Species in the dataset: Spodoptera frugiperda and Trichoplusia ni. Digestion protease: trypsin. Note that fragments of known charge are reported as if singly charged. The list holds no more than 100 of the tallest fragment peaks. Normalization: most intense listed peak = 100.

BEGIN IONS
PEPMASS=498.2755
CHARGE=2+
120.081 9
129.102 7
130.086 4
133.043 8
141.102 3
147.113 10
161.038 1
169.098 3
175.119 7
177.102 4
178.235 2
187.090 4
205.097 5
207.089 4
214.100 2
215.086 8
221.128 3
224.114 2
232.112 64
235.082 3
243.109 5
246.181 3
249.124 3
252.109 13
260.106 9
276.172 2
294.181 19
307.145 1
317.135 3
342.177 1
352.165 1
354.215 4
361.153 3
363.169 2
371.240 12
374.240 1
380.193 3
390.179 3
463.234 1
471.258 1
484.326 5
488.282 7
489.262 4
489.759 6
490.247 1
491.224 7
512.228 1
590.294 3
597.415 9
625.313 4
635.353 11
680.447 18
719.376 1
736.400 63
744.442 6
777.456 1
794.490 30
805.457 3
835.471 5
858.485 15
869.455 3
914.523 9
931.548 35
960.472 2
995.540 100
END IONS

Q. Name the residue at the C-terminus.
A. Arginine (R)

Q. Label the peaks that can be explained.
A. y1 175.119, y3 371.240, y4 484.326, y5 597.415, y6 744.442, y7 858.485, b2 252.109, b4 512.228, b5 625.313, y3-NH3 354.215, y6-CH4SO 680.447, y7-CH4SO 794.490, b2-NH3 235.082, a2 224.114, precursor-NH3^2 489.759, precursor 995.540

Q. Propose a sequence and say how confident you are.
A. {"HNM[Oxidation]LIPVR": 0.99}

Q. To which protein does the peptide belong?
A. Ribosomal L1 domain-containing protein CG13096 (LOC113492171, A0A7E5VAL6, Trichoplusia ni), residues 233 to 240.

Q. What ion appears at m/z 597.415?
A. What appears at m/z 597.415 is y5, namely the last 5 residues (LIPVR), charge 1+.